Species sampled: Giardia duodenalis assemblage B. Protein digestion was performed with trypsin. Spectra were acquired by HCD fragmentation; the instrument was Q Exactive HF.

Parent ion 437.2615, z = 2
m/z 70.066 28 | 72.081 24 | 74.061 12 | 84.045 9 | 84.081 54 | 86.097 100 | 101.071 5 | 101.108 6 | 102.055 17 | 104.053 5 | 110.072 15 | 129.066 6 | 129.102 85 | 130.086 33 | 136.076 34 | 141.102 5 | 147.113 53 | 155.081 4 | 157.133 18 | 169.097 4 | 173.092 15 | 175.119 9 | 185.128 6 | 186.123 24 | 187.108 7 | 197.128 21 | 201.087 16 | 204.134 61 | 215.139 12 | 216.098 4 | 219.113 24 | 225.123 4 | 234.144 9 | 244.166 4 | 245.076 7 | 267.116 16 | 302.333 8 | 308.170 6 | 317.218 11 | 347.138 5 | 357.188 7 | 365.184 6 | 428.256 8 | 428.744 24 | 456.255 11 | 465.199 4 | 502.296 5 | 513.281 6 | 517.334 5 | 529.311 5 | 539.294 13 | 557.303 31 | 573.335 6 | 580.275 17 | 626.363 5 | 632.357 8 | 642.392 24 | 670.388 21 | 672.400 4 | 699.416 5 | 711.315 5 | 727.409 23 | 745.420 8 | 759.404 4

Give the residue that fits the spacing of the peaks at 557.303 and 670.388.
A residue mass of 113.084, that of leucine or isoleucine (L/I), matches the observed gap of 113.085.

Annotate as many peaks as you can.
147.113 is y1, 204.134 is y2, 317.218 is y3, 517.334 is y5, 357.188 is b3, 456.255 is b4, 557.303 is b5, 670.388 is b6, 727.409 is b7, 129.102 is y1-H2O, 130.086 is y1-NH3, 186.123 is y2-H2O, 187.108 is y2-NH3, 539.294 is b5-H2O, 529.311 is a5, 642.392 is a6, 699.416 is a7, 428.256 is precursor-H2O^2, 428.744 is precursor-NH3^2, 173.092 is internal-AE-CO, 197.128 is internal-TL-H2O, 201.087 is internal-AE, 215.139 is internal-TL, 72.081 is immonium V, 74.061 is immonium T, 84.045 is immonium E-H2O, 84.081 is immonium K-NH3, 86.097 is immonium L/I, 101.108 is immonium K, 102.055 is immonium E

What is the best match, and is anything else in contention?
RAEVTLGK
Confidence in the match: 0.99

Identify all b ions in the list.
b3, b4, b5, b6 and b7.

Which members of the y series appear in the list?
y1, y2, y3 and y5.